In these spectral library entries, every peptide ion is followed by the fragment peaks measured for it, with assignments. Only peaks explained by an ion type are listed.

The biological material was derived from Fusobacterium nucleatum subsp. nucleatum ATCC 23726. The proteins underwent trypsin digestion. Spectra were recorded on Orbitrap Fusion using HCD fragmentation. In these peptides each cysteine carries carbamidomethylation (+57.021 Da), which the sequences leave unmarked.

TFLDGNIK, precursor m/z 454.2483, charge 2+
120.081	28	imm. F
129.102	11	y_1-H2O
130.086	5	y_1-NH3
147.113	9	y_1
221.129	100	a_2
249.124	10	b_2
260.199	4	y_2
287.099	12	internal-DGN
400.184	19	internal-LDGN
431.265	18	y_4
546.293	21	y_5
659.375	36	y_6
Probability correct: 0.98

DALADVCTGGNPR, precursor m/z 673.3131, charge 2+
133.043	2	imm. C(cam)
157.134	6	internal-AL-CO
159.077	17	a_2
175.119	4	y_1
185.129	9	internal-AL
187.072	53	b_2
187.108	4	internal-DV-CO
215.103	2	internal-DV
260.108	2	internal-VC
272.170	28	y_2
282.146	3	b_3-H2O
286.142	5	internal-ADV
300.157	76	b_3
369.187	6	y_3-NH3
375.136	2	internal-DVC
381.175	5	y_7^2
386.216	4	y_3
443.239	7	y_4
483.234	2	y_5-NH3
486.224	12	b_5
500.261	27	y_5
584.286	2	y_6-NH3
585.287	4	b_6
601.309	39	y_6
743.331	2	y_7-H2O
744.321	5	y_7-NH3
761.340	100	y_7
860.409	55	y_8
957.425	3	y_9-H2O
958.413	4	y_9-NH3
975.437	80	y_9
1028.460	3	y_10-H2O
1046.473	67	y_10
1159.555	5	y_11
Probability correct: 0.99

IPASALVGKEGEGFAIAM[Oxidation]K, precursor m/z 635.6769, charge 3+
183.150	50	a_2
211.144	50	b_2
230.152	24	y_2-CH4SO
238.119	25	internal-PAS-H2O
256.131	61	internal-PAS
272.161	55	internal-SAL
294.149	62	y_2
301.187	42	y_3-CH4SO
327.167	76	internal-PASA
343.201	32	internal-ASAL
365.186	96	y_3
412.256	31	a_5
422.237	24	b_5-H2O
440.252	100	b_5
478.271	34	y_4
539.324	54	internal-PASALV
549.306	38	y_5
595.313	27	y_12-CH4SO^2
597.987	56	y_18^3
627.321	52	y_12^2
644.849	30	y_13-CH4SO^2
676.852	46	y_13^2
733.388	26	y_14^2
753.401	48	y_7
768.918	25	y_15^2
780.422	58	y_16-CH4SO^2
812.422	82	y_16^2
815.946	40	y_17-CH4SO^2
847.946	67	y_17^2
896.463	29	y_18^2
939.465	56	y_9
1068.501	57	y_10
1189.625	57	y_12-CH4SO
1253.621	63	y_12
1352.707	25	y_13
Probability correct: 0.99